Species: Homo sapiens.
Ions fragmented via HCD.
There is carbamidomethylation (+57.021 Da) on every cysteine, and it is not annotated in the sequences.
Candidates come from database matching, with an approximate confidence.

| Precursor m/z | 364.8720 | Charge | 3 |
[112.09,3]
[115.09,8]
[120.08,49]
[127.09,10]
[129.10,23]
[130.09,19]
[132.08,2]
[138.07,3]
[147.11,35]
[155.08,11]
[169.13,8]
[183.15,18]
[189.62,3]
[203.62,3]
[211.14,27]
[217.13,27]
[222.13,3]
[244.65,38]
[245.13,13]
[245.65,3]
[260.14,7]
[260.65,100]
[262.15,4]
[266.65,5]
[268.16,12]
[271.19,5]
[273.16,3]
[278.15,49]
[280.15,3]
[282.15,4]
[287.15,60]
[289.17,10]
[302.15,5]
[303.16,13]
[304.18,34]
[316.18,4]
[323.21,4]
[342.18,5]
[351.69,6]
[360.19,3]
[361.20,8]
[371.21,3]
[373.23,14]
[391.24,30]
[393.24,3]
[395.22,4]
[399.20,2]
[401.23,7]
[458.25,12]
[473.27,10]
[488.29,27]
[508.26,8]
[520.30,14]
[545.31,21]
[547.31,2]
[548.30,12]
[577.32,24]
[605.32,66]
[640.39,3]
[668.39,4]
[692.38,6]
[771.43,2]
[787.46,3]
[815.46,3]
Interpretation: FRPFGPLMK
Confidence: uncertain
Not ruled out: FRPFGPIMK (uncertain)
Leucine and isoleucine cannot be told apart here.
Measured neutral mass: 1091.594 Da
Fragment ions for the first candidate: 147.11 is y1, 278.15 is y2, 391.24 is y3, 488.29 is y4, 244.65 is y4++, 545.31 is y5, 273.16 is y5++, 692.38 is y6, 395.22 is y7++, 473.27 is y8++, 304.18 is b2, 401.23 is b3, 548.30 is b4, 605.32 is b5, 303.16 is b5++, 351.69 is b6++, 815.46 is b7, 129.10 is y1-H2O, 130.09 is y1-NH3, 260.14 is y2-H2O, 287.15 is b2-NH3, 373.23 is a3, 520.30 is a4, 577.32 is a5, 787.46 is a7, 127.09 is internal GP-CO, 155.08 is internal GP, 183.15 is internal PL-CO, 211.14 is internal PL, 217.13 is internal PF-CO, 245.13 is internal PF, 268.16 is internal GPL, 302.15 is internal PFG, 342.18 is internal PLM, 399.20 is internal PFGP, 458.25 is internal RPFG, 112.09 is immonium R-NH3, 120.08 is immonium F